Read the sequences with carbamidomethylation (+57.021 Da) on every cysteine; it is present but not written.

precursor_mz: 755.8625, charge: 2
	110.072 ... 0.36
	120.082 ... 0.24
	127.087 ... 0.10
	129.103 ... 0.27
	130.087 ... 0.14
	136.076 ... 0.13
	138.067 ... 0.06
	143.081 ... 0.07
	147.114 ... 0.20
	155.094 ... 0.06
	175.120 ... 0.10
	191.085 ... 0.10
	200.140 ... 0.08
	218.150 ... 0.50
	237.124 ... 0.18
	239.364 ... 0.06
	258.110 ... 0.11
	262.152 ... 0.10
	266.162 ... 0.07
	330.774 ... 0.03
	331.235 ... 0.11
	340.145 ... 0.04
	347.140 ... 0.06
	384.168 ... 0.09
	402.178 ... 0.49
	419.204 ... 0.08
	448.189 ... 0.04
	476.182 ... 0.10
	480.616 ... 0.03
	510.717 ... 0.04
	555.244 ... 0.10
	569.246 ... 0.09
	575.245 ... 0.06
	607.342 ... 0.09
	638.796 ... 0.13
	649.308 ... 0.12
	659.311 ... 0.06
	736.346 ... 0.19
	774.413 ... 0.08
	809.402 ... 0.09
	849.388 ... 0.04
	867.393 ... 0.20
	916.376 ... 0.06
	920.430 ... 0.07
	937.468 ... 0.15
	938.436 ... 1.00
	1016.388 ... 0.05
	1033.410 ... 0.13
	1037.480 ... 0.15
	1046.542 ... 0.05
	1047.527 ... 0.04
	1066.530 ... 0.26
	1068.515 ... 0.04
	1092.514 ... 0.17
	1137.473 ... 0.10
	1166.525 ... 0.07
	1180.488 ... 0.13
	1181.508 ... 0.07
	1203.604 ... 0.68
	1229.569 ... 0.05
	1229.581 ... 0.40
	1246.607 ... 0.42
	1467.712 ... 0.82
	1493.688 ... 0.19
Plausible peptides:
#1 TYHK[+43.0058]ESDEFIAK: 0.90
Modifications: carbamylation on K4; Elemental formula: C67H99N17O23; Theoretical neutral mass: 1509.7100 Da; Backbone bonds with an ion: 9 of 11; Protein: Triosephosphate isomerase (tpiA, Q9Z6B9); Residues: 100-111; Species: Enterobacter cloacae; Residues whose order the peaks leave open: T1-Y2, S6-D7
Fragment annotation:
| m/z | ion |
|---|---|
| 110.072 | immonium H |
| 120.082 | immonium F |
| 129.103 | y1-H2O |
| 130.087 | y1-NH3 |
| 136.076 | immonium Y |
| 147.114 | y1 |
| 200.140 | y2-H2O |
| 218.150 | y2 |
| 237.124 | a2 |
| 331.235 | y3 |
| 384.168 | b3-H2O |
| 402.178 | b3 |
| 607.342 | y5 |
| 809.402 | y7 |
| 920.430 | y8-H2O |
| 938.436 | y8 |
| 1016.388 | b8-NH3 |
| 1033.410 | b8 |
| 1092.514 | y9-NH3 |
| 1180.488 | b9 |
| 1229.581 | y10-NH3 |
| 1246.607 | y10 |

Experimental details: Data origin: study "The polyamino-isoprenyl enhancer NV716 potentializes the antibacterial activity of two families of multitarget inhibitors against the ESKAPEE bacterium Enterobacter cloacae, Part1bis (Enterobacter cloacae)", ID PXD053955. The sample originates from Enterobacter cloacae. Experimental condition: strain: ATCC 23355; material: cell lysate; extract: streptavidin enrichment of click-labelled proteins. The protease used was trypsin. Recorded on Q Exactive Plus. Processing: isotope clusters collapsed and converted to charge 1; other peaks left as measured.